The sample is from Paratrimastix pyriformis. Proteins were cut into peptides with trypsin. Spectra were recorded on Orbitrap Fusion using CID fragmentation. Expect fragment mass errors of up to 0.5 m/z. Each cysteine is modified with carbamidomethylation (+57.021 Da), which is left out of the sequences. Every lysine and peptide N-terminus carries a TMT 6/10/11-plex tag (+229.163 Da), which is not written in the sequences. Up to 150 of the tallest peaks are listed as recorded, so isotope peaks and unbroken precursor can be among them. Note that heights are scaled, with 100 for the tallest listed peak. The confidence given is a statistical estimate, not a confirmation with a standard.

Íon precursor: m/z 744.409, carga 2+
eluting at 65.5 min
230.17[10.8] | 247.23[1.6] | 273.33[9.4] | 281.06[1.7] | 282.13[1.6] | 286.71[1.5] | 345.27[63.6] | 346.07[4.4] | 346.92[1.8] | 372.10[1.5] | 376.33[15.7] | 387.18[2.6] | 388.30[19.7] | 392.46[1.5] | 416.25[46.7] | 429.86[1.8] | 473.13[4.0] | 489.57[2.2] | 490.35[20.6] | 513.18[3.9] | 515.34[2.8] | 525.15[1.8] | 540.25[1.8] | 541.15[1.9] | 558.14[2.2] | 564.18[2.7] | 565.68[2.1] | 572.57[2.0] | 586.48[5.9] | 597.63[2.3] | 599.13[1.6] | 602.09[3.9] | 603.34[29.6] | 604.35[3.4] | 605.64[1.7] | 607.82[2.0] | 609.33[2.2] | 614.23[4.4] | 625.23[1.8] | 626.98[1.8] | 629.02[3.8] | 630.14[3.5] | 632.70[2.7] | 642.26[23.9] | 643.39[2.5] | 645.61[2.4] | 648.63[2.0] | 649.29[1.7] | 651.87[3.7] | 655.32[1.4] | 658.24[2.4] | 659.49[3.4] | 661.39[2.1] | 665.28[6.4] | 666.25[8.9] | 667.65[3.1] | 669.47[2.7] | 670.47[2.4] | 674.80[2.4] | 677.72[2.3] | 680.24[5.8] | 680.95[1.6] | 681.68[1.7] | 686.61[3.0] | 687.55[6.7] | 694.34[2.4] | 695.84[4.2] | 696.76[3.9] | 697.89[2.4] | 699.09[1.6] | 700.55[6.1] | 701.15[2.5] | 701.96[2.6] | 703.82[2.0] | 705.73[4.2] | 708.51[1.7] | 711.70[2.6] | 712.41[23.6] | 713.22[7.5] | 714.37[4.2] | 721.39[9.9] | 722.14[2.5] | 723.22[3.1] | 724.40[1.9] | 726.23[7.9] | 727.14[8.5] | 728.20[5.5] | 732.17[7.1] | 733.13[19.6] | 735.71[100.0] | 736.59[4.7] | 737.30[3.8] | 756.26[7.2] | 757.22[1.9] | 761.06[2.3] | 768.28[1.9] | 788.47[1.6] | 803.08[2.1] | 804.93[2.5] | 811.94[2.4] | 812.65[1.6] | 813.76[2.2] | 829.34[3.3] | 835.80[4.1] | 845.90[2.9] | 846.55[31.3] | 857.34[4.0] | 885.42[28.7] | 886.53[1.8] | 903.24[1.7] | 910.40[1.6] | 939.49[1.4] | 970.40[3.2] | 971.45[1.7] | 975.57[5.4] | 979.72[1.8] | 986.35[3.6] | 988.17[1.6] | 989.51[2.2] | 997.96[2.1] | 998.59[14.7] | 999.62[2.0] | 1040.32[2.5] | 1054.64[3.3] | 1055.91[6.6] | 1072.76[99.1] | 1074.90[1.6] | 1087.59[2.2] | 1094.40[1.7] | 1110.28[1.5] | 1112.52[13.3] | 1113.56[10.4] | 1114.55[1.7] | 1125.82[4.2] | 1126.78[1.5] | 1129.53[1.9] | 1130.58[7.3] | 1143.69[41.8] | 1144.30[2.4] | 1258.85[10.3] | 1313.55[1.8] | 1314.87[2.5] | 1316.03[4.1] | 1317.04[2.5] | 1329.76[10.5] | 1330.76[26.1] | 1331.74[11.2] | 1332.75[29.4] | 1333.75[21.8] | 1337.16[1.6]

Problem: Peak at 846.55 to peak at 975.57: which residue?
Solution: Difference 129.02, in line with glutamate (E) (residue mass 129.04).

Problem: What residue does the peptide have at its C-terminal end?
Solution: Lysine, symbol K.

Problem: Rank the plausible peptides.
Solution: DAPENELNK (confidence 0.99)

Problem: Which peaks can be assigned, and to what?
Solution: 735.71 parent-18(2+) | 1072.76 y7 | 345.27 b1 | 416.25 b2 | 1143.69 y8 | 846.55 y5 | 603.34 y3 | 885.42 b6 | 642.26 b4 | 490.35 y2 | 388.30 a2 | 376.33 y1 | 998.59 b7 | 1112.52 b8 | 1113.56 b8 iso1 | 586.48 y3-17 | 975.57 y6 | 604.35 y3 iso1 | 1054.64 y7-18 | 643.39 b4 iso1 | 999.62 b7 iso1 | 886.53 b6 iso1

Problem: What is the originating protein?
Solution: Flagellar associated protein (PAPYR_9295, A0ABQ8U8S0), residues 439 to 447.